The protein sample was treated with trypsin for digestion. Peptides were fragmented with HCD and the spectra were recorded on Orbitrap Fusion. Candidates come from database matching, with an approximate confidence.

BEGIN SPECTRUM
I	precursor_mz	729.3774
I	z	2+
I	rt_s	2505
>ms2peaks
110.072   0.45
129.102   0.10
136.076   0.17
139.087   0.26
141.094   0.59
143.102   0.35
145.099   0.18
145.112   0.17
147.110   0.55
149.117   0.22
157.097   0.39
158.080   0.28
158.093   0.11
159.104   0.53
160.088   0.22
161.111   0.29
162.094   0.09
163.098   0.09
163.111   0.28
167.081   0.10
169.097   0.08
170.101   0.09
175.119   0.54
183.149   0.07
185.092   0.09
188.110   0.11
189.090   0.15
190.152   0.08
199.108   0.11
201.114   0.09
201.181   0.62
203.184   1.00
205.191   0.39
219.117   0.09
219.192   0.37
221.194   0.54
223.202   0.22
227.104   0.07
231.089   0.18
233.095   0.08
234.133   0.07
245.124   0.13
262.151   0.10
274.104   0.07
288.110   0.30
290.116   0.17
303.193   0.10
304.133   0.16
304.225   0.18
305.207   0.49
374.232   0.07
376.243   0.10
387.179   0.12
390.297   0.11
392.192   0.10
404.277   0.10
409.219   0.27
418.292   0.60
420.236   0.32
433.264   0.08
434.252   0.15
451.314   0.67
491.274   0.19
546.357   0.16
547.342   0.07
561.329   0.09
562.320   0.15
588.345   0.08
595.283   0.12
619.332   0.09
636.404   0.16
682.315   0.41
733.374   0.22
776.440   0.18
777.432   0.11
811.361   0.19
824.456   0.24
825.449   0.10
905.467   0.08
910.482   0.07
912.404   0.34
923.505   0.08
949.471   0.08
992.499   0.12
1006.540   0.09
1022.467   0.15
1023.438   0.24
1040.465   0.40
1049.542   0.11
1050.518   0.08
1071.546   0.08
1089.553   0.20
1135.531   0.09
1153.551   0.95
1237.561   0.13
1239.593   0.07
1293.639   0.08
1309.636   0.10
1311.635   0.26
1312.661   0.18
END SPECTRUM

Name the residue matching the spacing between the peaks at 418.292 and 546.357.
Spacing 128.065 -> glutamine (Q), residue mass 128.059.

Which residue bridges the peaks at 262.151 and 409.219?
Peak-to-peak difference 147.068; matches phenylalanine (F), residue mass 147.068.

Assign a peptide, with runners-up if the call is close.
[+304.2054]-LQTESGEFSR
Estimated probability: 99%
Other candidates: none found

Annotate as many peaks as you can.
175.119 [y1], 262.151 [y2], 409.219 [y3], 595.283 [y5], 682.315 [y6], 811.361 [y7], 912.404 [y8], 1040.465 [y9], 418.292 [b1], 546.357 [b2], 776.440 [b4], 1049.542 [b7], 158.093 [y1-NH3], 245.124 [y2-NH3], 392.192 [y3-NH3], 1023.438 [y9-NH3]

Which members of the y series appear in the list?
y1, y2, y3, y5, y6, y7, y8 and y9.

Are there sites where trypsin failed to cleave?
None present.